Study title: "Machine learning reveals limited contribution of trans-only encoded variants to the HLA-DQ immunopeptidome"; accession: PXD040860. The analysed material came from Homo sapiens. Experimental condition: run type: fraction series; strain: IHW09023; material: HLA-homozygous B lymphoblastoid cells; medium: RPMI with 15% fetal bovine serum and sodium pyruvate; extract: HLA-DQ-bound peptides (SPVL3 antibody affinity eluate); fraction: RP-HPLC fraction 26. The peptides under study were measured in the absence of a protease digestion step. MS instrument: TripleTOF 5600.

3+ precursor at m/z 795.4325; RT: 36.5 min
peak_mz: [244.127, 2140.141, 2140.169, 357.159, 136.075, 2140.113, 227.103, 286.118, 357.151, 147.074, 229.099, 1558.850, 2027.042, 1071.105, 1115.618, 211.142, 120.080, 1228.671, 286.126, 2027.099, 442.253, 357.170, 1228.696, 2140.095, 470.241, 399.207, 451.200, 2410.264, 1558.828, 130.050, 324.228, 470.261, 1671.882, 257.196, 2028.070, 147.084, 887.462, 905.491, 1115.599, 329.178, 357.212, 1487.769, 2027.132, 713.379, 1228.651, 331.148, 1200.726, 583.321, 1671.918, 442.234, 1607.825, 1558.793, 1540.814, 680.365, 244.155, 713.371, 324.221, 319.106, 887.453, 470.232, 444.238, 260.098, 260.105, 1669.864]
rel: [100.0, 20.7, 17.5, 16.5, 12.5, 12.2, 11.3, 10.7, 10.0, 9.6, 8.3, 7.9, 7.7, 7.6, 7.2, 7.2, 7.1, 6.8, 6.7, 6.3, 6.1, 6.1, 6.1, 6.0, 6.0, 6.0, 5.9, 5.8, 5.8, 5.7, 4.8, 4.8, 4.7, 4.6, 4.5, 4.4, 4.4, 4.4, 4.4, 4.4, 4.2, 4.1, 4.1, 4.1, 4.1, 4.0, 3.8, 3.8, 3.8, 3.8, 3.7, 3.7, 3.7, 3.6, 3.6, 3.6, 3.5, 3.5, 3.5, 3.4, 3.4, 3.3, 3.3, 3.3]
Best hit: VSKMRMATPLLMQALPMGALPQ, probability 0.90
Mods: none
Formula: C104H182N28O27S4
Theoretical neutral mass: 2383.2612 Da
Matched intensity: 49%
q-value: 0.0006
Protein match: HLA class II histocompatibility antigen gamma chain (CD74, P04233)
Position in protein: 104-125
Protein's organism: Homo sapiens
Observed mass: 2383.276 Da
Peaks accounted for:
| m/z | ion |
|---|---|
| 130.050 | y1-NH3 |
| 147.074 | y1 |
| 227.103 | y2-NH3 |
| 244.127 | y2 |
| 260.105 | internal MGA |
| 286.126 | internal PMG |
| 324.228 | internal PLL |
| 331.148 | internal MQA |
| 357.159 | internal PMGA |
| 357.212 | y3 |
| 399.207 | internal LPMG |
| 444.238 | b8-H2O(2+) |
| 470.241 | internal PMGAL |
| 583.321 | internal PLLMQ |
| 680.365 | b12(2+) |
| 713.371 | y7 |
| 887.462 | b8-H2O |
| 905.491 | b8 |
| 1071.105 | b20(2+) |
| 1115.599 | b10 |
| 1228.696 | b11 |
| 1487.769 | b13 |
| 1540.814 | b14-H2O |
| 1558.828 | b14 |
| 1671.918 | b15 |
| 2028.070 | b19 |